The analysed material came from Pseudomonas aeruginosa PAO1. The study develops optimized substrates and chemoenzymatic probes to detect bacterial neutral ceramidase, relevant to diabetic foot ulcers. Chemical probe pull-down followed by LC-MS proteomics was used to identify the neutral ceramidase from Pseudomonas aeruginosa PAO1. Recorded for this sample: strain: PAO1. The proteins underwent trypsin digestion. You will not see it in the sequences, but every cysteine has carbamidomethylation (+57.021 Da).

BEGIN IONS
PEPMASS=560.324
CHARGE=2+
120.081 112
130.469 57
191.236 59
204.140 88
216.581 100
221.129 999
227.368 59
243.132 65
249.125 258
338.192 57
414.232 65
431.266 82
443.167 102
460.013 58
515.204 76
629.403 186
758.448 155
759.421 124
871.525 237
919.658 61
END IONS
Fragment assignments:
Imm-F 120.081
a(2) 221.129
b(2) 249.125
y(4) 431.266
y(6) 629.403
y(7) 758.448
y(8) 871.525
Peptide call: TFLEVVNIGK
Assignment confidence: 90%
Mods: none
Elemental formula: C52H86N12O15
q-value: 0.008
Protein's organism: Pseudomonas aeruginosa